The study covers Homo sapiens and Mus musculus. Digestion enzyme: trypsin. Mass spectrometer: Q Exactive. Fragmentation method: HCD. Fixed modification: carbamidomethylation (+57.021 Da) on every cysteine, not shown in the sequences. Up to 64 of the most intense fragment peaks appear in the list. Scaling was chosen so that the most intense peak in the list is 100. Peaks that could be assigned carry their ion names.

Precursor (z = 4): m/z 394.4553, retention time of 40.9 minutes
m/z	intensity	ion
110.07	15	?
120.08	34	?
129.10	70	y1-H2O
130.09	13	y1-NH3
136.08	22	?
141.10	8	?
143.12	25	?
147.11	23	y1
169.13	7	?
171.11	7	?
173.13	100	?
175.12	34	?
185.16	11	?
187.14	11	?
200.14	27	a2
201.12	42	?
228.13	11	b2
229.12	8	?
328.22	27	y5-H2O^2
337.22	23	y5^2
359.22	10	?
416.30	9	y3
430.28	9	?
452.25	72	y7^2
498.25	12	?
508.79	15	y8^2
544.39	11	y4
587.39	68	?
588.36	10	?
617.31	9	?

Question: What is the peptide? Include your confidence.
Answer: NLDDTIDDEKLRK (prob. 99%)

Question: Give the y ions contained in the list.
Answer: y1, y3, y4, y5, y7 and y8.